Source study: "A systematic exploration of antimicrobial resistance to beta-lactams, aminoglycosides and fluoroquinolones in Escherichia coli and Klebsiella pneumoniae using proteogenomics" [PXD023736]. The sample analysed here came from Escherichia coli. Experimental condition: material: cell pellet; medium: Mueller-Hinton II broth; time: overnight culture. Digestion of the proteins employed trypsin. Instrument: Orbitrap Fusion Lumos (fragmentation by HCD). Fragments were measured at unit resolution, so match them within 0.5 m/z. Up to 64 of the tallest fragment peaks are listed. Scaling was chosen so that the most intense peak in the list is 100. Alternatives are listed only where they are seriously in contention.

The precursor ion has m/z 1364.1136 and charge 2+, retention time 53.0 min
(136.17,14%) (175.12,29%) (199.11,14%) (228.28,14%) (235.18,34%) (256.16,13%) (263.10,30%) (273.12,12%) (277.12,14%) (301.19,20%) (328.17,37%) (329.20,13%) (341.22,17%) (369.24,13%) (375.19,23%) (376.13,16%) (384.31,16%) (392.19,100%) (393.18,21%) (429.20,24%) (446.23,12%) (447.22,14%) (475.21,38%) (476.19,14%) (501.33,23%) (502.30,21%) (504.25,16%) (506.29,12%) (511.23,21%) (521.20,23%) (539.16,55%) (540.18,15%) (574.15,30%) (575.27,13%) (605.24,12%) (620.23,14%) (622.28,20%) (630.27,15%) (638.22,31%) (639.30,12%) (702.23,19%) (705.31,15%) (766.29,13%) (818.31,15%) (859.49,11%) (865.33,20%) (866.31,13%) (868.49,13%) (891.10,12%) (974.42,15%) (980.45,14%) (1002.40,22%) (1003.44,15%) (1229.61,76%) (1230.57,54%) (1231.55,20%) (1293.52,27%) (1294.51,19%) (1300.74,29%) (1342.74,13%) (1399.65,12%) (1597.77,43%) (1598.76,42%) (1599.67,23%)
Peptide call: DM(ox)EFVQYHPTGLPGSGILM(ox)TEGC(cam)R
Confidence in the match: probable, 90%
Modified residues: oxidation on M2, oxidation on M19 and carbamidomethylation on C23; Precursor mass error: -0.4 ppm; From protein: Fumarate reductase flavoprotein subunit (frdA, P00363); Position in protein: 226-249; Taxon: Escherichia coli; Neutral mass: 2726.213 Da
Peak assignments:
136.17,immonium Y
175.12,y1
235.18,a2
263.10,b2
392.19,y3
393.18,y3 isotope
504.25,y4-NH3
511.23,a4
521.20,y4 or b4-H2O
539.16,b4
540.18,b4 isotope
605.24,y5-NH3
620.23,b5-H2O
622.28,y5
638.22,b5
639.30,b5 isotope
766.29,b6
865.33,y7-NH3
866.31,y7-NH3 isotope
891.10,y17-H2O^2+
1293.52,y12 or a11